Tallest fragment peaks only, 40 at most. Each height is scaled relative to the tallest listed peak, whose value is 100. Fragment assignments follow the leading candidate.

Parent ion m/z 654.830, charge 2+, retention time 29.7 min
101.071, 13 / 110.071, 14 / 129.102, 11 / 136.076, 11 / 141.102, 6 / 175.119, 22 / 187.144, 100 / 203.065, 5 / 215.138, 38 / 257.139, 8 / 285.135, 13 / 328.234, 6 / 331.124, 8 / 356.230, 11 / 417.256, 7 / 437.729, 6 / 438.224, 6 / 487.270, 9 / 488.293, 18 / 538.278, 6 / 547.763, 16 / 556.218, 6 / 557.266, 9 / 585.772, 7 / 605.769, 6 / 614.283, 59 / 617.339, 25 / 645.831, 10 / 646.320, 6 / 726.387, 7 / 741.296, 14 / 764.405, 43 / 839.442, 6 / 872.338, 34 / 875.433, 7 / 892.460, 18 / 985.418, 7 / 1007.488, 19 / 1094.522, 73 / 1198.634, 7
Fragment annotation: 101.071 immonium Q, 175.119 y1+, 187.144 a2+, 203.065 internal SD, 215.138 b2+, 331.124 internal SDQ, 417.256 y2+, 437.729 y6-H2O++, 438.224 y6-NH3++, 488.293 y3+, 547.763 y8++, 617.339 y4+, 645.831 precursor-H2O++, 646.320 precursor-NH3++, 764.405 y5+, 875.433 y6-NH3+, 892.460 y6+, 1007.488 y7+, 1094.522 y8+
Best candidate: TLSDQFEAK(gg)R (99%)
Mods: a diglycine remnant of ubiquitin on K9 | Molecular formula: C55H89N17O20 | Bond coverage: 8 of 9 | Order not shown by the fragments: T1-L2

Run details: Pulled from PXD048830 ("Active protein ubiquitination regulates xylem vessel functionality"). Source species: Arabidopsis thaliana. Experimental condition: material: seedling; treatment: dexamethasone (DEX); dose: 10 uM; time: 6 h; medium: Murashige and Skoog medium; extract: ubiquitin remnant (K-ε-GG) peptide immunoprecipitation. Digestion: trypsin. Spectra were recorded on Q Exactive Plus using HCD fragmentation.